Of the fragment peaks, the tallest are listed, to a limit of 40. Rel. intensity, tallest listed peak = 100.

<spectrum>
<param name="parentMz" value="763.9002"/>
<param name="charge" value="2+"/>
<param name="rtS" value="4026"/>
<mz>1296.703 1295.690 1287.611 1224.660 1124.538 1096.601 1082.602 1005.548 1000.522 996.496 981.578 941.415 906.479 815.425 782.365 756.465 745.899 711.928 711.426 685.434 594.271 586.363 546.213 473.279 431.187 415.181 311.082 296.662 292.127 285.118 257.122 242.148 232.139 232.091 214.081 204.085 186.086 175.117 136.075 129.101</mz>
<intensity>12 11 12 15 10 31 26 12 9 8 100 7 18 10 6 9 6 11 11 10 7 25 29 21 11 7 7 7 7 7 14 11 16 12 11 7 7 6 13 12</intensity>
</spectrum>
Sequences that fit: {"[Carbamidomethyl]-SSAQDPQAVLGALGR": "70%"}
Ion assignments: y1 = 175.117, b2-18 = 214.081, b2 = 232.091, y2 = 232.139, internal LGA = 242.148, b3-18 = 285.118, b4 = 431.187, y5 = 473.279, b5 = 546.213, y6 = 586.363, y7 = 685.434, y8 = 756.465, y10 = 981.578, y11 = 1096.601, y12 = 1224.660, y13 = 1295.690, y13 isotope = 1296.703

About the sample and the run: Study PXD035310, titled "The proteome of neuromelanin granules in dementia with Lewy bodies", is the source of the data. The sample originates from Homo sapiens. Cleavage enzyme: trypsin. The mass spectrometer used was Orbitrap Fusion Lumos, with HCD as the fragmentation method.